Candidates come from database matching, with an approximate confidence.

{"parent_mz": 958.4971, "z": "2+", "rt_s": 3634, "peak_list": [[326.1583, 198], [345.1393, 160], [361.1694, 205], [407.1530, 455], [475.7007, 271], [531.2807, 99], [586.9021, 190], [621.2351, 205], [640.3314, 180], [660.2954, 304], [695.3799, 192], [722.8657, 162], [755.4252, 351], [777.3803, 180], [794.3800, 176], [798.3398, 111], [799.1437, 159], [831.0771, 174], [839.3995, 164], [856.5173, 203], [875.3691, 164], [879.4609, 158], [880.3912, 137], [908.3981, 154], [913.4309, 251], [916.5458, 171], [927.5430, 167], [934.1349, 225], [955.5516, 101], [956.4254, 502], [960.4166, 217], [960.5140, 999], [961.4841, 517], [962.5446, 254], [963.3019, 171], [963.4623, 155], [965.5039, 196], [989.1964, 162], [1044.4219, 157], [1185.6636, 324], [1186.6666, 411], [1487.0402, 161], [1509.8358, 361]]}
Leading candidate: NYEPVGAPMLSLIQVER, probability 90%
Molecular formula: C85H138N22O26S; Matched intensity: 22%; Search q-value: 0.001; Neutral mass: 1914.980 Da
Labelled peaks: {"531.2807": "y4", "1185.6636": "y10", "1509.8358": "y14", "755.4252": "y14^2", "407.1530": "b3", "660.2954": "b6", "1186.6666": "y10 M+1"}

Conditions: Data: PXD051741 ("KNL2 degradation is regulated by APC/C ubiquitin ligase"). The sample derives from Arabidopsis thaliana. Conditions of this sample: extract: IgG bead affinity purification, in-gel tryptic digest. For digestion, trypsin was used. Instrument of acquisition: maXis.